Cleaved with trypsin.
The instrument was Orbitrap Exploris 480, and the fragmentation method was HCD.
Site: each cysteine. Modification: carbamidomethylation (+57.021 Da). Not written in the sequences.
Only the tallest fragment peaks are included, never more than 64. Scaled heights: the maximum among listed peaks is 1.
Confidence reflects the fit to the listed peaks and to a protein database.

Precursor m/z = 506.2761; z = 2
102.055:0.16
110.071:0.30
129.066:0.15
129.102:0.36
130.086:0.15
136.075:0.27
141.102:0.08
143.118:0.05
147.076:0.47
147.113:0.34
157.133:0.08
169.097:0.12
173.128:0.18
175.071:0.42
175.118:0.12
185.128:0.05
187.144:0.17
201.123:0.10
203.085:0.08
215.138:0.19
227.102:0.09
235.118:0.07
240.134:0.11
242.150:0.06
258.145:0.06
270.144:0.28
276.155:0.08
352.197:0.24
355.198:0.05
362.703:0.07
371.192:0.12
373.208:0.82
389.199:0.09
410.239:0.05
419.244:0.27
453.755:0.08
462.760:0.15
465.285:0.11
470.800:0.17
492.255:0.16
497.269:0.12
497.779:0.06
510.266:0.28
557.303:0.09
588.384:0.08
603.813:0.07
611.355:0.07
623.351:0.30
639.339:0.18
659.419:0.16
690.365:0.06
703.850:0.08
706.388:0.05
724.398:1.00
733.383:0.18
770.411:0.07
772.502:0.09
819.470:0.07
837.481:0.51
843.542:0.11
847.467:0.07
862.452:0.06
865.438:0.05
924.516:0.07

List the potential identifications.
SLSTPHEIK
Match probability: 95%
Could also be: SLSTPHIEK, 5%
These differ by one swap of neighbours.

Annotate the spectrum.
imm(E) at 102.055, imm(H) at 110.071, y1-H2O at 129.102, y1-NH3 at 130.086, y1 at 147.113, a2 at 173.128, b2 at 201.123, b3-H2O at 270.144, y6²⁺ at 362.703, b4-H2O at 371.192, b4 at 389.199, y8-H2O²⁺ at 453.755, y8²⁺ at 462.760, precursor-H2O²⁺ at 497.269, y5 at 623.351, y6-H2O at 706.388, y6 at 724.398, b8 at 865.438, y8 at 924.516
Likely also present: APALATAIKR [z=2] - b2 at 169.097, y1 at 175.118, b3 at 240.134, y5 at 588.384, y6 at 659.419, y7 at 772.502, y8 at 843.542